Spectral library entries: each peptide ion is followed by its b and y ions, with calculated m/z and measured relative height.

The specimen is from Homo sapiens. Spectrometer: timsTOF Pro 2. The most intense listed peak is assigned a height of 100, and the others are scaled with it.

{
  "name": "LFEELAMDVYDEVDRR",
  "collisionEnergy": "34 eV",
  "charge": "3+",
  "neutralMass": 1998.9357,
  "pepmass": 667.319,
  "mz": [684.814, 526.262, 583.775, 741.356, 943.933, 649.296, 674.358, 805.878, 545.315, 870.399],
  "abundance": [100.0, 63.0, 62.2, 50.4, 49.6, 47.2, 43.3, 36.2, 30.7, 7.1],
  "annotation": ["y11 2+", "y8 2+", "y9 2+", "y12 2+", "y15 2+", "y10 2+", "y5", "y13 2+", "y4", "y14 2+"]
}

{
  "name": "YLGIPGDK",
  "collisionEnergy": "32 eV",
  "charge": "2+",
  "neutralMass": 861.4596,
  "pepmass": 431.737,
  "mz": [416.214, 319.161, 262.140, 529.298, 334.176, 716.361, 277.155, 586.320, 699.404],
  "abundance": [100.0, 72.4, 39.4, 37.1, 24.0, 20.8, 18.6, 17.2, 4.5],
  "annotation": ["y4", "y3", "y2", "y5", "b3", "b7", "b2", "y6", "y7"]
}

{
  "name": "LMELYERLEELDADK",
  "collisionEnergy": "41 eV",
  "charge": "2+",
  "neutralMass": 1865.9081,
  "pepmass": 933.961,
  "mz": [935.466, 448.204, 374.174, 262.140, 333.177, 690.330, 561.288],
  "abundance": [100.0, 86.7, 72.4, 65.7, 60.0, 50.5, 44.8],
  "annotation": ["b7", "y4", "b3", "y2", "y3", "y6", "y5"]
}

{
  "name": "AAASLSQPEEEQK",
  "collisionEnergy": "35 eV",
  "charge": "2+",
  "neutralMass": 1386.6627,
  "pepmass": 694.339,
  "mz": [1245.596, 759.352, 887.411, 629.325, 1174.559, 726.378, 662.299, 974.443, 1087.527, 301.151, 501.267],
  "abundance": [100.0, 91.5, 70.8, 55.7, 55.7, 47.2, 43.4, 40.6, 39.6, 22.6, 17.0],
  "annotation": ["y11", "y6", "y7", "b7", "y10", "b8", "y5", "y8", "y9", "b4", "b6"]
}

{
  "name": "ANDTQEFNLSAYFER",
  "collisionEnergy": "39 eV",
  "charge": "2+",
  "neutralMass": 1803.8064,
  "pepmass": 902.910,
  "mz": [885.446, 614.293, 530.221, 1354.591, 659.263, 772.362, 1403.659, 999.489, 920.374, 1146.558, 1033.458, 685.330, 301.114, 1191.528, 402.162, 1275.600, 1120.491, 451.230, 304.162, 806.332],
  "abundance": [100.0, 64.6, 52.0, 49.3, 48.7, 46.7, 43.3, 40.7, 36.7, 35.3, 33.3, 31.3, 30.7, 28.7, 26.7, 24.0, 23.3, 21.3, 6.0, 6.0],
  "annotation": ["y7", "y4", "b5", "b12", "b6", "y6", "y11", "y8", "b8", "y9", "b9", "y5", "b3", "b11", "b4", "y10", "b10", "y3", "y2", "b7"]
}

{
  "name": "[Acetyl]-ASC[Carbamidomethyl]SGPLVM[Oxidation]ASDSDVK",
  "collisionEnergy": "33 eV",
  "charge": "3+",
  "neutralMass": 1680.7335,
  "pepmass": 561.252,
  "mz": [361.172, 617.803, 448.240, 661.319, 1234.598, 563.267, 589.292, 721.336, 361.208],
  "abundance": [100.0, 89.3, 53.4, 52.4, 49.5, 48.5, 35.9, 34.9, 32.0],
  "annotation": ["y7 2+", "y12 2+", "y4", "y13 2+", "y12", "y5", "y11 2+", "y7", "y3"]
}

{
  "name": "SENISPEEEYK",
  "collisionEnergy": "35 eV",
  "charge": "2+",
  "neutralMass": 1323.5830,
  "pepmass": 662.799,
  "mz": [331.125, 881.389, 794.357, 310.176, 444.209, 568.261, 531.241, 1108.516, 697.304, 994.473, 217.082, 1237.558],
  "abundance": [100.0, 92.4, 80.7, 57.3, 48.5, 39.8, 37.4, 31.0, 29.8, 29.8, 28.1, 12.3],
  "annotation": ["b3", "y7", "y6", "y2", "b4", "y4", "b5", "y9", "y5", "y8", "b2", "y10"]
}

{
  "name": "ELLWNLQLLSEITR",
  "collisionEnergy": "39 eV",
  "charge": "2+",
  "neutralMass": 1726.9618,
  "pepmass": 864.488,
  "mz": [276.167, 356.218, 769.424, 718.409, 831.493, 1372.758, 605.325, 1186.679, 1072.636, 1010.567, 959.552],
  "abundance": [100.0, 77.5, 55.1, 54.1, 54.1, 49.0, 44.9, 42.8, 30.6, 20.4, 19.4],
  "annotation": ["y2", "b3", "b6", "y6", "y7", "y11", "y5", "y10", "y9", "b8", "y8"]
}